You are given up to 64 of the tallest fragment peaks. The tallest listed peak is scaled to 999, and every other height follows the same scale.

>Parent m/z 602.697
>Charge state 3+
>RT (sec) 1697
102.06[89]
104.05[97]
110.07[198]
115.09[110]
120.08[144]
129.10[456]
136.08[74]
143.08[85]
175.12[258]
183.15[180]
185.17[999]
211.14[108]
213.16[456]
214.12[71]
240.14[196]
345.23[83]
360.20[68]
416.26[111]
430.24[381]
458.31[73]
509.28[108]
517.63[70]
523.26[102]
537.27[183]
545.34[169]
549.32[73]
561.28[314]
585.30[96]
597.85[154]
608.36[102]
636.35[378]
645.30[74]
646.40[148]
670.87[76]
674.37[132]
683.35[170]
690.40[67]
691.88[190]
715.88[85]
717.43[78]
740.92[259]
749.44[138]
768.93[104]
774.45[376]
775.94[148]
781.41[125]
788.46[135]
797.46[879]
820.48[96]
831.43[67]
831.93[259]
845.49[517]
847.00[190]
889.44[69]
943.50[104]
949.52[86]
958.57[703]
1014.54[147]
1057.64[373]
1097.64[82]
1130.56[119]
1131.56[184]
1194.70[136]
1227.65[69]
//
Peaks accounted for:
y1 175.12
y3 345.23
y4 458.31
y5 545.34
y6 646.40
y7 717.43
y8 774.45
y9 845.49
y10 958.57
y11 1057.64
y12 1194.70
y12(2+) 597.85
y14(2+) 690.40
y15(2+) 740.92
y16(2+) 797.46
y17(2+) 847.00
b2 213.16
b7 749.44
y16-18(2+) 788.46
a2 185.17
immonium H 110.07
Best hit: LVLTNAHVIAGATSIAVR (0.99)
Modified residues: none
Formula: C80H140N24O23
Intensity explained: 52%
Backbone bonds with an ion: 15 of 17
Source protein: Peptidase/PDZ domain protein (DVU_3278, Q725Z5)
Residues: 171-188
Residues the ladder does not order: N5-A6, A16-V17
Further peaks fit a co-eluting peptide: AATMIREDLEIMGPTR/3 at m/z 601.98, with b2 143.08, y4 430.24, y5 561.28, y6 674.37, b10 1130.56

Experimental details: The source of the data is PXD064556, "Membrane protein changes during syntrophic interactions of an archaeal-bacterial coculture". Organisms in this study: Nitratidesulfovibrio vulgaris str. Hildenborough and Methanococcus maripaludis S2. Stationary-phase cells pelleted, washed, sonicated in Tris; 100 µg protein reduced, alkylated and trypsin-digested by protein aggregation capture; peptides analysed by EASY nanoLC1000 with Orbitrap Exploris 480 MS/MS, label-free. Recorded for this sample: material: whole cells; medium: CCMA medium, anaerobic, 37 °C; time: stationary phase. Proteolysis: trypsin. The measurements used Orbitrap Exploris 480 as the mass spectrometer and HCD for fragmentation.